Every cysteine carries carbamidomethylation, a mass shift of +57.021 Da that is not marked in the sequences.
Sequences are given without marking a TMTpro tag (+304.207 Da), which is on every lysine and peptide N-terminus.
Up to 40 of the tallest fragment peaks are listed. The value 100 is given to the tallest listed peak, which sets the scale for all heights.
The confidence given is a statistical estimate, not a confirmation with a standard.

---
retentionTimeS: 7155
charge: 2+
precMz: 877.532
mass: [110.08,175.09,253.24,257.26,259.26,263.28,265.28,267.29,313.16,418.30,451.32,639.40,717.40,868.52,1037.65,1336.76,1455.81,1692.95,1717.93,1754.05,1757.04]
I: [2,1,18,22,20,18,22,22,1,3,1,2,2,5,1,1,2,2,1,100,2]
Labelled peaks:
  451.32 y1 +K
  639.40 y3 +TS
  1037.65 y7
  1336.76 y10 +PSD
  418.30 b1 +L
  717.40 b4 +PSD
  868.52 precursor-H2O 2+
  1754.05 precursor
Possible peptides:
- LPSDATLLTSK: very likely, 90%
Modified residues: only the fixed ones | Chemical formula: C66[13C]14H138N14[15N]4O24 | Calculated monoisotopic mass: 1753.0482 Da | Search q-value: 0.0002 | Residues whose order the peaks leave open: P2-D4, A5-L8, T9-S10

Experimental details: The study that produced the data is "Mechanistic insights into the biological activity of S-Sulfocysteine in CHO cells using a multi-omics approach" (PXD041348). The sample material stems from Cricetulus griseus. The proteins were cleaved with trypsin. The measurements were made on timsTOF Pro.